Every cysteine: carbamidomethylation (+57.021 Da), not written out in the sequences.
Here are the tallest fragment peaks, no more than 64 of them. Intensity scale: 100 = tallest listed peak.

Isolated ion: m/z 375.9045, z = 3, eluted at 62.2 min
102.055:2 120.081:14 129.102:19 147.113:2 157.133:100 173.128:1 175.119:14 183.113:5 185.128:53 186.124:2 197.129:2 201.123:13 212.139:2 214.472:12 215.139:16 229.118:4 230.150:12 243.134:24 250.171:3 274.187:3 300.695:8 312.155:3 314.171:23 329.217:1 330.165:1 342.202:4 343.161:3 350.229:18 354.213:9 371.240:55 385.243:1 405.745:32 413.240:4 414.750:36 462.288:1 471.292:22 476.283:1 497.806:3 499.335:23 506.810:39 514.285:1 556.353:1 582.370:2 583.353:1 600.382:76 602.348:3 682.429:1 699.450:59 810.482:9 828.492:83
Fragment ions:
ion	m/z
imm E	102.055
a2	157.133
internal VT-CO	173.128
y1	175.119
internal VT-H2O	183.113
b2	185.128
y3(2+)	186.124
internal PV	197.129
internal VT	201.123
internal TK-H2O	212.139
internal IE-CO	215.139
internal EV	229.118
internal TK	230.150
internal IE	243.134
y4(2+)	250.171
y2	274.187
y5(2+)	300.695
internal EVT-H2O	312.155
internal AIE	314.171
internal VTK	329.217
internal EVT	330.165
internal IEV	342.202
y6(2+)	350.229
y3-NH3	354.213
y3	371.240
y7-H2O(2+)	405.745
internal AIEV	413.240
y7(2+)	414.750
y8-H2O(2+)	462.288
y8(2+)	471.292
y9-H2O(2+)	497.806
y4	499.335
y9(2+)	506.810
y5-H2O	582.370
y5-NH3	583.353
y5	600.382
y6-NH3	682.429
y6	699.450
y7-H2O	810.482
y7	828.492
Possible identities:
1. IAIEVTKPVR	0.99
PTMs: none | Molecular formula: C51H92N14O14 | Monoisotopic mass: 1124.6917 Da | Error: -0.1 ppm | Intensity explained: 93% | Bond coverage: 9 of 9 | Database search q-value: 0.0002 | Neutral mass: 1124.692 Da | Order not fixed by the main ion series: none

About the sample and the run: Biological source: Nautilia sp. PV-1. The sample: strain: PV-1; material: cells; genome: NZ_CP026530. The proteins had been digested by trypsin. Acquired on Q Exactive HF.